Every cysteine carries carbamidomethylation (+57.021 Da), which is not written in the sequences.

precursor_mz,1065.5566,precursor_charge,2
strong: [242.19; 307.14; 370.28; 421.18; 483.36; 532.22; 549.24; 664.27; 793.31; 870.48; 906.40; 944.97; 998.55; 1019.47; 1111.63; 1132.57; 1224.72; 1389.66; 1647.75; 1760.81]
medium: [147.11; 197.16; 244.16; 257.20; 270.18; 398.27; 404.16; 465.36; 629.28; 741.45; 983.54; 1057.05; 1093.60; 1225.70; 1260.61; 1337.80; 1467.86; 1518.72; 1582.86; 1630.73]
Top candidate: LKKLEEEQIILEDQNCK - very high, 99%
Calculated mass: 2129.1038 Da; Matched intensity: 89%; Cleavages seen: 15 of 16; Species: Homo sapiens; Stretches of unproven order: L1-K2
Interpreted peaks:
906.40 → y7
664.27 → y5
1019.47 → y8
793.31 → y6
307.14 → y2
1760.81 → y14
421.18 → y3
1111.63 → b9
549.24 → y4
1647.75 → y13
483.36 → b4
532.22 → y4-NH3
1224.72 → b10
242.19 → b2
1389.66 → y11
998.55 → b8
944.97 → y15(2+)
1132.57 → y9
370.28 → b3
1518.72 → y12
1260.61 → y10
741.45 → b6
1057.05 → prec-NH3(2+)
257.20 → int KK
1337.80 → b11
1630.73 → y13-NH3
147.11 → y1
404.16 → y3-NH3
465.36 → b4-H2O

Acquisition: Derived from Homo sapiens. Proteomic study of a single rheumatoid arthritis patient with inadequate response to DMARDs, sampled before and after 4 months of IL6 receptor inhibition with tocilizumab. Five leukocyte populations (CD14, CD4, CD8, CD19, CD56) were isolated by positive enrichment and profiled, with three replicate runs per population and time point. Sample conditions: clinical group: rheumatoid arthritis; material: CD4+ T cells; method: LC-MS/MS Q Exactive. The proteins had been digested by trypsin. Fragmentation technique: HCD.